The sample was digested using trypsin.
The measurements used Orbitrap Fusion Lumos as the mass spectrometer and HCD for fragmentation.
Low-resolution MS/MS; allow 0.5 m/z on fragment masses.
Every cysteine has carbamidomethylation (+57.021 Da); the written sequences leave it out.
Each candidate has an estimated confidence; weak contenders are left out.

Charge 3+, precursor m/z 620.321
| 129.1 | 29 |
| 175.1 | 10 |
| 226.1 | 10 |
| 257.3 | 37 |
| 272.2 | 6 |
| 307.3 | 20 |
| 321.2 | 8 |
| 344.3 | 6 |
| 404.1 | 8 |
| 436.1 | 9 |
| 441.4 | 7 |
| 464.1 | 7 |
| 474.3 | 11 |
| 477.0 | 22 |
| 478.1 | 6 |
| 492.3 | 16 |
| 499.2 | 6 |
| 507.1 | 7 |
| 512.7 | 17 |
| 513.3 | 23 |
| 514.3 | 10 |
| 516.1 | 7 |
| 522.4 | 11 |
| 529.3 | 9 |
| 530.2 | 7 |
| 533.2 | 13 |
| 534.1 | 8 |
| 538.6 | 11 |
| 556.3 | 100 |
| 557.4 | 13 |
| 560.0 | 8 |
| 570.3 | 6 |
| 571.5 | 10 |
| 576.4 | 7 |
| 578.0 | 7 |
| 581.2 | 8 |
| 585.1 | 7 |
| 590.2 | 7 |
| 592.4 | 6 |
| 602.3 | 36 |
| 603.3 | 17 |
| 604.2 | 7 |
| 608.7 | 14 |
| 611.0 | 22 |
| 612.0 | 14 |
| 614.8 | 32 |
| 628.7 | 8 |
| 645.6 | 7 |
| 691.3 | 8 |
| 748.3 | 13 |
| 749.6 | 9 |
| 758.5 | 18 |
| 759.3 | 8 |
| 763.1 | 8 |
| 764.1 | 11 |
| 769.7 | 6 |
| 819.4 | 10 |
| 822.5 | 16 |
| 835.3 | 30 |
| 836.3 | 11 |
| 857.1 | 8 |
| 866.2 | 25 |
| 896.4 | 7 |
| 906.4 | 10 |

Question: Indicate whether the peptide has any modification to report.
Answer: No.

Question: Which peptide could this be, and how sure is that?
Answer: KSKPKPASEASGSAPDSSK
Reliability: confident, 99%

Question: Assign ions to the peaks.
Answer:
mz,ion
129.1,y1-H2O+
321.2,y3+
344.3,b3+
436.1,y4+
441.4,b4+
512.7,b10++
516.1,y5-NH3+
533.2,y5+
556.3,b11++
585.1,b12++
691.3,y7+
748.3,y8+
758.5,y16++
822.5,y17++
835.3,y9+
836.3,y9+ iso1
857.1,b18++ or y18-H2O++
866.2,y18++
906.4,y10+